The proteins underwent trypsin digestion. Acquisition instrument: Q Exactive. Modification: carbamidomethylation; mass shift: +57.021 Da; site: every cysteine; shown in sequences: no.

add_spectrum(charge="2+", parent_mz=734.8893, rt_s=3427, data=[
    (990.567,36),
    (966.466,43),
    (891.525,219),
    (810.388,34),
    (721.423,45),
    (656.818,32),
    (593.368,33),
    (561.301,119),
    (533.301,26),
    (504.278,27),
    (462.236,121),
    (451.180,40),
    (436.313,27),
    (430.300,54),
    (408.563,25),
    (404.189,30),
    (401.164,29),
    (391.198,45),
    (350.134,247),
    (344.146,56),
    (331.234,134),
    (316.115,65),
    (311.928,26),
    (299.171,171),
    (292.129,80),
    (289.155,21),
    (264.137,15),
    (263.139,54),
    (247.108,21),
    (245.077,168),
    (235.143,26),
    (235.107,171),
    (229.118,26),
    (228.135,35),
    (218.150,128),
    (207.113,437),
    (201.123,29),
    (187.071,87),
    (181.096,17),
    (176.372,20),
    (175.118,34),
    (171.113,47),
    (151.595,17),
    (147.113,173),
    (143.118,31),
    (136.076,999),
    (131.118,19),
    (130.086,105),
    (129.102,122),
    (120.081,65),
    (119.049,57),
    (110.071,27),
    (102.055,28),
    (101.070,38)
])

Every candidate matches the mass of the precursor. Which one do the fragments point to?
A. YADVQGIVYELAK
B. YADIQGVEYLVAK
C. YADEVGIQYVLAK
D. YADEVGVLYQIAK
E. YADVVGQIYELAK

Best fit: C
Matched b and y ion counts: 5 for A, 6 for B, 9 for C, 6 for D and 5 for E.

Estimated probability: 0.99
Fragment annotation: y1+ at 147.11; y2+ at 218.15; y3+ at 331.23; y4+ at 430.30; y5+ at 593.37; y6+ at 721.42; y8+ at 891.53; b2+ at 235.11; b3+ at 350.13; y1-H2O+ at 129.10; y1-NH3+ at 130.09; y2-NH3+ at 201.12; a2+ at 207.11; int GI-CO at 143.12; int GI at 171.11; int AD at 187.07; int EV at 229.12; int YV-CO at 235.14; int DE at 245.08; int YV at 263.14; int QY at 292.13; int GIQ at 299.17; int ADE at 316.12; int DEV at 344.15; int QYV at 391.20; int DEVG at 401.16; int GIQY at 462.24; int IQYV at 504.28; imm. Q at 101.07; imm. E at 102.06; imm. Y at 136.08